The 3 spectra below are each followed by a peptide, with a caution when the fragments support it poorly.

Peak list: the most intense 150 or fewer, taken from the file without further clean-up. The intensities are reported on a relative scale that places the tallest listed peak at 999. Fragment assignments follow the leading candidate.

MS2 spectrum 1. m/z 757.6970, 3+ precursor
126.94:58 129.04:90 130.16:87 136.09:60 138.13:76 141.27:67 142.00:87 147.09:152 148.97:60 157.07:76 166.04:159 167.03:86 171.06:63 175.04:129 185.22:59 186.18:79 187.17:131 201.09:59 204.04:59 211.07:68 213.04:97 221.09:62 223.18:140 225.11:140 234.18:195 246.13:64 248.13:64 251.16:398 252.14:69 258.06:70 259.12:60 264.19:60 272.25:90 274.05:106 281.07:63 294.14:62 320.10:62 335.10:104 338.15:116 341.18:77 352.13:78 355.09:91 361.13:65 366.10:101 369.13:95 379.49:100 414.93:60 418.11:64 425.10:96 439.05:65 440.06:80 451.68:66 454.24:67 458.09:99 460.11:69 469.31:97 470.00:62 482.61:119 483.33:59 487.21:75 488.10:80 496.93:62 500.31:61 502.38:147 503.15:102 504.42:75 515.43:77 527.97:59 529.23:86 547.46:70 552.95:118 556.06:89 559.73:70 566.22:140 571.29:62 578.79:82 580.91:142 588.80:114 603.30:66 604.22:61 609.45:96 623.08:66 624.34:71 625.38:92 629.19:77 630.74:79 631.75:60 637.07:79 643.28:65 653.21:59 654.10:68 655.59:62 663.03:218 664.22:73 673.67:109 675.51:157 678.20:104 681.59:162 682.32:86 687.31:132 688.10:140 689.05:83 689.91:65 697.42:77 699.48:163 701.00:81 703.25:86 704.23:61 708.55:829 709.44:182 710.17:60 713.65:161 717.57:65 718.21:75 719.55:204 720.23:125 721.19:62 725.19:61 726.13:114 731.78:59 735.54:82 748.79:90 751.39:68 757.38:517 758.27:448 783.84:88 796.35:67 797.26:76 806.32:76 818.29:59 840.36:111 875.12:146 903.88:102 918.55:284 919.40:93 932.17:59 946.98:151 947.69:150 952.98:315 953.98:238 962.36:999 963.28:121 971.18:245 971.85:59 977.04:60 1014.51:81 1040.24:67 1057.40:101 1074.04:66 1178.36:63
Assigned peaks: 175.04: y1+, 547.46: y4+, 675.51: y5+, 1014.51: y8+, 663.03: y11++, 719.55: y12++, 251.16: b2+, 947.69: b8+, 678.20: b12++, 962.36: y17-H3PO4++, 687.31: b6-H2O+, 502.38: b10-H3PO4++, 223.18: a2+, 338.15: b3+ or y5++, 918.55: b16-H2O++ or y16-H3PO4++
Candidate peptides:
1. LHSSS[Phospho]LELGPRPLEQENER, probability 60%
2. LHSS[Phospho]SLELGPRPLEQENER, probability 35%
Localization is not certain.

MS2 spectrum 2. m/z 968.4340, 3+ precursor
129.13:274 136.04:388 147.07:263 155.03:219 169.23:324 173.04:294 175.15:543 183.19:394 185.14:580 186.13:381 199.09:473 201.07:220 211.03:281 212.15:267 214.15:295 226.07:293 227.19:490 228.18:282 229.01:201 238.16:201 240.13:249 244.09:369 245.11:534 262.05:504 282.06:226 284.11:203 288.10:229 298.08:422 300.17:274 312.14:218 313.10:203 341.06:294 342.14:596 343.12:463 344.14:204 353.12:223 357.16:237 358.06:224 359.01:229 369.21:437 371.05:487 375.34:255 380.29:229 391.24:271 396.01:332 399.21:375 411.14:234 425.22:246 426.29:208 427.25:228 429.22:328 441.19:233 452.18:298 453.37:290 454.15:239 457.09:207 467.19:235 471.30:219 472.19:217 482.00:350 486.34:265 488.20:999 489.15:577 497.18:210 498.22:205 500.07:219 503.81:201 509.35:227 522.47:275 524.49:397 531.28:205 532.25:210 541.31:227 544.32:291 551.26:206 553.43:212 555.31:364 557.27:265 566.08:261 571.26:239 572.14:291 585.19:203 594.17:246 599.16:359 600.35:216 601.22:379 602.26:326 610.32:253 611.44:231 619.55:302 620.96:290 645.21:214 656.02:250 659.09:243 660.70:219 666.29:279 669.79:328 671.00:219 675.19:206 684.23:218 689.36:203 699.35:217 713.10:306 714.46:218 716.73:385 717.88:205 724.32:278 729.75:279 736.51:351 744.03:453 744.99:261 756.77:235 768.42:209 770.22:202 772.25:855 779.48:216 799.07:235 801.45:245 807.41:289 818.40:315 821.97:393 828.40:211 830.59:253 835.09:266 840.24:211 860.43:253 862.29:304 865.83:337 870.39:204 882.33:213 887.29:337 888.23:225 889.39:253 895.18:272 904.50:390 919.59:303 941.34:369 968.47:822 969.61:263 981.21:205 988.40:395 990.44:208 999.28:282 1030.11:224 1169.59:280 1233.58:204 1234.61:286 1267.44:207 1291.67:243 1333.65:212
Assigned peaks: none made
Candidate peptides: not identified

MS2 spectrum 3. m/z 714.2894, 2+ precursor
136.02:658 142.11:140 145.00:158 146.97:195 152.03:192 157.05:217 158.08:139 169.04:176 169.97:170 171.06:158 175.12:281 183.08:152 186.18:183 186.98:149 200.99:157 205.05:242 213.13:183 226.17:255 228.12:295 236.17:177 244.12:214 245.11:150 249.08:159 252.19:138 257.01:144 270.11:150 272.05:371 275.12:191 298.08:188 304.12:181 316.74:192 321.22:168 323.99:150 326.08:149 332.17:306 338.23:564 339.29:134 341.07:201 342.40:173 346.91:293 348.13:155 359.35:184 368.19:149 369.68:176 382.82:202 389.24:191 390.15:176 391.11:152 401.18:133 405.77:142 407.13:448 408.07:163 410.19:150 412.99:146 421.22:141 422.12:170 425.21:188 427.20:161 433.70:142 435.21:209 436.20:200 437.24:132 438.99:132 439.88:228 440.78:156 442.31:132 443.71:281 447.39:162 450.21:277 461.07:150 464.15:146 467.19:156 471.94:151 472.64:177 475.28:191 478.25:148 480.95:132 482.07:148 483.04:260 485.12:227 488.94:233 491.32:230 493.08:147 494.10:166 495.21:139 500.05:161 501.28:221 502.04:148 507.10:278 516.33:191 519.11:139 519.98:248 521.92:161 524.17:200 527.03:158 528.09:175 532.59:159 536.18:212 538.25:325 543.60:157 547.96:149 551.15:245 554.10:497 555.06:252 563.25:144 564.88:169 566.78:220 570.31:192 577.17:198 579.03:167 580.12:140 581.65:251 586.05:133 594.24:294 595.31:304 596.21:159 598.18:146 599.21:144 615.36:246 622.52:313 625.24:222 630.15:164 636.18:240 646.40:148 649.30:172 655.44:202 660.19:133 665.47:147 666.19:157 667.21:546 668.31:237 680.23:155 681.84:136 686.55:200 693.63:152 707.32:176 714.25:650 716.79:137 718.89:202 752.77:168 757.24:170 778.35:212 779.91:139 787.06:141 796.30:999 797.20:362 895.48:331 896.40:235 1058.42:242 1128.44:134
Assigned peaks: 175.12: y1+, 338.23: y2+, 467.19: y3+, 554.10: y4+, 667.21: y5+, 796.30: y6+, 895.48: y7+, 1058.42: y8+, 272.05: b3-H3PO4+, 435.21: b4-H3PO4+, 136.02: immonium Y, 668.31: y5+ isotope, 797.20: y6+ isotope, 896.40: y7+ isotope
Candidate peptides:
1. S[Phospho]DSYVELSEYR, probability 50%
2. SDS[Phospho]YVELSEYR, probability 50%
Localization is not certain.

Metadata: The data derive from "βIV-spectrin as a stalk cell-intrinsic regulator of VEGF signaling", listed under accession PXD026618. Material from Mus musculus was analysed. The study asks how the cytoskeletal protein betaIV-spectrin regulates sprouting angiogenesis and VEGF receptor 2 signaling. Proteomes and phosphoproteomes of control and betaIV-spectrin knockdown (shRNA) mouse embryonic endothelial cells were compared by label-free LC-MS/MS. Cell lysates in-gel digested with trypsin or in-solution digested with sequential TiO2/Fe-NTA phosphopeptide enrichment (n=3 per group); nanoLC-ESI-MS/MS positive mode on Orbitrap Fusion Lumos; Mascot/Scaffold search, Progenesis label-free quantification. Spectra from Orbitrap Fusion Lumos. The fragment scans are low resolution (about ±0.5 m/z).